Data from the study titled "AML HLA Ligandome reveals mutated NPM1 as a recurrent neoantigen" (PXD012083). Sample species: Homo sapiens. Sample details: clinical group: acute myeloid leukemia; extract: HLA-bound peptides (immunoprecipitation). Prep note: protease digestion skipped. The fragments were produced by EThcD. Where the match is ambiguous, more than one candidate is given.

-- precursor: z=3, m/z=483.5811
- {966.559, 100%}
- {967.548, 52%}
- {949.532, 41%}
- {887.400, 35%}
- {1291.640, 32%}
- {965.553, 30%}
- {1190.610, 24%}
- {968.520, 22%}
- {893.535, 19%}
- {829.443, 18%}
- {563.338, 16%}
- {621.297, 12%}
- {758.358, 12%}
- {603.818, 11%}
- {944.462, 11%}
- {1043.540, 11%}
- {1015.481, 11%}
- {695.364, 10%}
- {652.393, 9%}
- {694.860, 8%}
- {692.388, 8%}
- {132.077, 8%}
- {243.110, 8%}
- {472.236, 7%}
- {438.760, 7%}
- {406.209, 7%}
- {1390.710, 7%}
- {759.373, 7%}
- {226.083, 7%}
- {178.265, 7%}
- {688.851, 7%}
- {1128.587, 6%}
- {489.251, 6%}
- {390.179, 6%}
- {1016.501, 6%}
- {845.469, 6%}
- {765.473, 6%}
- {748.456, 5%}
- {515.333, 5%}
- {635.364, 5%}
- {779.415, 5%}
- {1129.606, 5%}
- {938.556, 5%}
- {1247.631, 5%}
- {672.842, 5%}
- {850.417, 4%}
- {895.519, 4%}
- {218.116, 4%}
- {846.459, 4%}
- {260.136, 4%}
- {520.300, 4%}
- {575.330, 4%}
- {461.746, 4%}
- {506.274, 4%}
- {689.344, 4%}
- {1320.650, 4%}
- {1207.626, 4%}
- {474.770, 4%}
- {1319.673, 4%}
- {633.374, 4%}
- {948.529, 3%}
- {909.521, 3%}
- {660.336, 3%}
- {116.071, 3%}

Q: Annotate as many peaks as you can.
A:
132.08 → c1+
226.08 → b2-NH3+
243.11 → b2+
260.14 → c2+
390.18 → b3+
472.24 → y7-NH3++
489.25 → b4+
506.27 → c4+
563.34 → z4+
603.82 → y9++
621.30 → c5+
692.39 → z5+
758.36 → c6+
829.44 → z6+
845.47 → y6+
887.40 → c7+
944.46 → z7+
1015.48 → c8+
1043.54 → z8+
1128.59 → c9+
1190.61 → z9+
1291.64 → c10+
1319.67 → z10+H+

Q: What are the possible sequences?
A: NQFVDHEKIYR
ID confidence: 0.99
Lower-ranked matches: n/a

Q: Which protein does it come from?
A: Isopentenyl-diphosphate Delta-isomerase 1 (IDI1, Q13907), residues 216 to 226.

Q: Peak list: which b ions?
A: b2, b3 and b4.

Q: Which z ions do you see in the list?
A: z4, z5, z6, z7, z8 and z9.